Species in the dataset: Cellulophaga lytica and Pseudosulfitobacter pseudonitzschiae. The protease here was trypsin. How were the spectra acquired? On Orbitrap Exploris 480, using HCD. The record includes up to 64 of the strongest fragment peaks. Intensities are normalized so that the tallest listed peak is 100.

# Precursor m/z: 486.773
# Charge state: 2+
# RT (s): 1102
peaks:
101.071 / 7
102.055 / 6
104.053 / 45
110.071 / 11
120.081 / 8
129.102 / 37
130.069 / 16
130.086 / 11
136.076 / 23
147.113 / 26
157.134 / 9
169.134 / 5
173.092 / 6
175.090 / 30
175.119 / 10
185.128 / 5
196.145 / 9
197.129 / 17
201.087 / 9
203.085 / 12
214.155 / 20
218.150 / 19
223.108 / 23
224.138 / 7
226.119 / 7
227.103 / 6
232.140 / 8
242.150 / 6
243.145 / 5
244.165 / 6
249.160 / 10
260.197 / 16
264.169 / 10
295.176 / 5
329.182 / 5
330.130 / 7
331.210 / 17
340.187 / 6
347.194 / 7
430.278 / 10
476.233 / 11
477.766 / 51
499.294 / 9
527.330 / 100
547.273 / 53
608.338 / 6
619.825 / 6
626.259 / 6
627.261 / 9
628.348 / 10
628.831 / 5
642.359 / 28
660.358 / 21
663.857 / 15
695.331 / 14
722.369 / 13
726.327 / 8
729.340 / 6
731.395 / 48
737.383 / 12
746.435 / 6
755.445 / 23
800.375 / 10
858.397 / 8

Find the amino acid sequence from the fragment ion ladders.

Precursor record: m/z 486.773 | charge 2+ | neutral mass 971.531 Da.

The y series is read from the C-terminus and starts from water plus a proton (19.018):
y1 147.113: +128.095 = K
y2 218.150: +71.037 = A
y3 347.194: +129.044 = E
y4 476.233: +129.039 = E
y5 547.273: +71.040 = A
y6 660.358: +113.085 = L/I
y7 731.395: +71.037 = A
From the last y ion to the whole peptide (MH+): 241.14 = perhaps L/I + Q (order unknown)

Result: [241.14 Da]ALAEEAK, incomplete where a mass is shown. Mass does not tell L from I, so L stands for either.

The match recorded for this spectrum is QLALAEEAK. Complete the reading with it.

QL weighs 241.143, for the gap of 241.14.
The whole peptide comes to 971.529 Da, against 971.531 measured.

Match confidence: 99%
Matched peaks: 547.273 [y5], 477.766 [parent-H2O^2], 731.395 [y7], 129.102 [y1-H2O], 147.113 [y1], 660.358 [y6], 214.155 [a2], 218.150 [y2], 737.383 [b7-H2O], 130.086 [y1-NH3], 476.233 [y4], 347.194 [y3], 224.138 [b2-H2O], 101.071 [a1], 330.130 [AEE internal], 608.338 [b6-H2O], 102.055 [immonium E], 242.150 [b2], 295.176 [b3-H2O], 329.182 [y3-H2O]
Probably mixed in: MAEENKLDPVVGR, 3+, precursor 486.59. Ions: 175.119 [y1], 203.085 [b2], 232.140 [y2], 331.210 [y3], 430.278 [y4], 527.330 [y5], 642.359 [y6], 755.445 [y7]